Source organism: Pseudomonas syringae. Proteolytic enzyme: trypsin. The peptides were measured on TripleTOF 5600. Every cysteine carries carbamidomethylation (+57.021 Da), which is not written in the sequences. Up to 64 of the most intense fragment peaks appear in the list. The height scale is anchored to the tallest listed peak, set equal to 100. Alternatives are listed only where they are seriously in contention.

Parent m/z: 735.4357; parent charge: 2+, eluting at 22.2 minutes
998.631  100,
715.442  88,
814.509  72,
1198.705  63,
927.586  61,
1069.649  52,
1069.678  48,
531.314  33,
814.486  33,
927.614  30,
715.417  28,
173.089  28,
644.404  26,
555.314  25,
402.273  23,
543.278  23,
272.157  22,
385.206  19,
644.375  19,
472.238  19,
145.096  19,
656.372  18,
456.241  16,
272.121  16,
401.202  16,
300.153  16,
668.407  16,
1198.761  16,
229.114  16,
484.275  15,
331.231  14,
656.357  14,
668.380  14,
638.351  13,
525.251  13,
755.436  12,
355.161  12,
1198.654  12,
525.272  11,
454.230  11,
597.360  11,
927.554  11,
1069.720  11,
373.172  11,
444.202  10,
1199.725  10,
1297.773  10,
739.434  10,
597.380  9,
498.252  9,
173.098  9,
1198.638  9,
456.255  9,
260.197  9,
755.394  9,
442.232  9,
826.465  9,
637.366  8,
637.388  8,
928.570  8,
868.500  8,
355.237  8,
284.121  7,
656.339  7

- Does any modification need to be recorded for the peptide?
  No modifications to list.

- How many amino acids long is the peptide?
  Peptide length = 15 residues.

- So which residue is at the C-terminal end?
  That is lysine (K).

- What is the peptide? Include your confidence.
  TAVEAALVALEAAIK
Reliability: 99%

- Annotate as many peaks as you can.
  a2 = 145.096; b2 = 173.089; y2 = 260.197; internal EAA = 272.121; b3 = 272.157; internal AVE = 300.153; y3 = 331.231; internal EAAL = 385.206; b4 = 401.202; y4 = 402.273; b5-H2O = 454.230; b5 = 472.238; b6-H2O = 525.272; y5 = 531.314; b6 = 543.278; b7-H2O = 638.351; y6 = 644.404; b7 = 656.357; y7 = 715.442; b8 = 755.436; y8 = 814.509; b9 = 826.465; y9 = 927.586; y10 = 998.631; y11 = 1069.649; y12 = 1198.705; y13 = 1297.773

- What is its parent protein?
  Chaperone protein DnaK (dnaK, Q4ZNP7), residues 563 to 577.